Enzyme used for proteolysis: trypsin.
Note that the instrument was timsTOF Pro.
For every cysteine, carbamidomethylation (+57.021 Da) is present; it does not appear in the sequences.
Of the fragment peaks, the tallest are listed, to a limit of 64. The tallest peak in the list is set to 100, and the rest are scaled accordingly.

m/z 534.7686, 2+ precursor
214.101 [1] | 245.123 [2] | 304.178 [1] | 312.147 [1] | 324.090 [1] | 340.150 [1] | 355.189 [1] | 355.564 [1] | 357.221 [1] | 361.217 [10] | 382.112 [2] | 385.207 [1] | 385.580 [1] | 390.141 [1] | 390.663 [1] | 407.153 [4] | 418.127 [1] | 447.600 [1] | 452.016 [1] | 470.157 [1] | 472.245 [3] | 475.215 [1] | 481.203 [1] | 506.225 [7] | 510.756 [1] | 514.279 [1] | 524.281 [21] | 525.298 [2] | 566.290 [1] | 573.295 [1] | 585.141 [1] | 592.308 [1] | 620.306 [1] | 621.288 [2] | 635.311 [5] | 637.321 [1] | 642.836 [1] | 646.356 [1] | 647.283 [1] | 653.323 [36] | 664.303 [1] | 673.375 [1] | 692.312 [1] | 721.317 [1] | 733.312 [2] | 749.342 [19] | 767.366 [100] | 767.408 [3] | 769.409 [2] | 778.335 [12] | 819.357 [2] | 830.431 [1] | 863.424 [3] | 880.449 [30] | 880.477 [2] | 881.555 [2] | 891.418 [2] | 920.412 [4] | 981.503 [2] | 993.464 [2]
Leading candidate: STINEYVSR
Confidence: 0.99
Alternatives: none
Elemental formula: C45H73N13O17
Share of listed intensity explained: 69%
Cleavages seen: 6 of 8
Fragment ions:
245.123 y2-NH3
361.217 y3
407.153 int. NEY
506.225 int. NEYV
524.281 y4
635.311 y5-H2O
653.323 y5
767.366 y6
863.424 y7-NH3
880.449 y7
981.503 y8